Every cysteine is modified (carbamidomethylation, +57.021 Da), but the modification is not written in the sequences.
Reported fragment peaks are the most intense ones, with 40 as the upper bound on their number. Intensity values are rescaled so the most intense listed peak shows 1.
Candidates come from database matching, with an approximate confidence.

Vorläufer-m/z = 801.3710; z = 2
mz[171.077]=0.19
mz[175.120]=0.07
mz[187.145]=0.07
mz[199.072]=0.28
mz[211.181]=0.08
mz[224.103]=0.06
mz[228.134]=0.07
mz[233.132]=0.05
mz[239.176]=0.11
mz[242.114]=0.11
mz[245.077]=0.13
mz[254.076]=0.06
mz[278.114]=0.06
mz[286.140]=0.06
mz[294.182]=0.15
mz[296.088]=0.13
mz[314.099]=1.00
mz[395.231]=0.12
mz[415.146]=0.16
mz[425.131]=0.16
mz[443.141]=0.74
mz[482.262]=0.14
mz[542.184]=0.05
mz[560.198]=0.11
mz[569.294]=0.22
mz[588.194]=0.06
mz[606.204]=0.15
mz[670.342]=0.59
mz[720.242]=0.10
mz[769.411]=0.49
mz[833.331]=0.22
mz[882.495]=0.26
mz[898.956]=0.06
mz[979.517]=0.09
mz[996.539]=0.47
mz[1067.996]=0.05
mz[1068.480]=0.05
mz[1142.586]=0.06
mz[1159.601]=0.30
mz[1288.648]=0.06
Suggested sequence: [Delta:H(2)C(2)]-DGDEYNLVTSSTFK (85%)
Calculated mass: 1600.7257 Da
Precursor error: +1.1 ppm
Backbone bonds with an ion: 11 of 13
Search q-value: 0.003
Observed mass: 1600.727 Da
Order not shown by the fragments: D1-G2, F13-K14
Marked peaks: 171.077 a2; 199.072 b2; 228.134 internal-NL; 245.077 internal-DE; 278.114 internal-YN; 294.182 y2; 296.088 b3-H2O; 314.099 b3; 395.231 y3; 415.146 a4; 425.131 b4-H2O; 443.141 b4; 482.262 y4; 569.294 y5; 588.194 b5-H2O; 606.204 b5; 670.342 y6; 720.242 b6; 769.411 y7; 833.331 b7; 882.495 y8; 979.517 y9-NH3; 996.539 y9; 1159.601 y10; 1288.648 y11

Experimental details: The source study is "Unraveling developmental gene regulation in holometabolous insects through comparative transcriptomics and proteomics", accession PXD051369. Origin (species): Bombyx mori. The sample: material: whole animal; time: egg, freshly laid (white); stage: egg. Proteolysis was carried out with trypsin. Which instrument and fragmentation? Orbitrap Exploris 480 and HCD.